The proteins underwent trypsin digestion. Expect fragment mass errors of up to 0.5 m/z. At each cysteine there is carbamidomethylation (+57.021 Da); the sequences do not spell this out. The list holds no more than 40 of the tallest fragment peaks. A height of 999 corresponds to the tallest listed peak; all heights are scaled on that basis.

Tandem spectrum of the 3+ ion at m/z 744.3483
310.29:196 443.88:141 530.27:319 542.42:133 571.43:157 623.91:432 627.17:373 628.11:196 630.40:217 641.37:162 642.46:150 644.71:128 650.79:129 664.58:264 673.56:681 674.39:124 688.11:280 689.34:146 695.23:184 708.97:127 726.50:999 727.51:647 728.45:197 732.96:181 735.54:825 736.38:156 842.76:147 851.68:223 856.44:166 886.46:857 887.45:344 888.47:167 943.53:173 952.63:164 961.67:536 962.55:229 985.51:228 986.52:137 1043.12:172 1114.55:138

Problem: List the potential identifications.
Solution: IRNEQSQTCEVCPVGYYK
Reliability: 0.99

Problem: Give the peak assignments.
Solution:
ion	m/z
y2	310.29
y4	530.27
y6	726.50
y7	886.46
y7²⁺	443.88
y8	985.51
y9	1114.55
b5	641.37
b7	856.44
b10²⁺	623.91
b11²⁺	673.56
b14²⁺	851.68
b16²⁺	961.67
b17²⁺	1043.12
b11-H2O²⁺	664.58
b16-H2O²⁺	952.63
y7 13C	887.45
y8 13C	986.52

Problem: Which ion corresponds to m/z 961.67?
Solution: The signal at m/z 961.67 corresponds to b16²⁺, namely the first 16 residues (IRNEQSQTCEVCPVGY), charge 2+.

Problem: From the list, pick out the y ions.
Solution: y2, y4, y6, y7, y8 and y9.

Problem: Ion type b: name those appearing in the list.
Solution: b5, b7, b10, b11, b14, b16 and b17.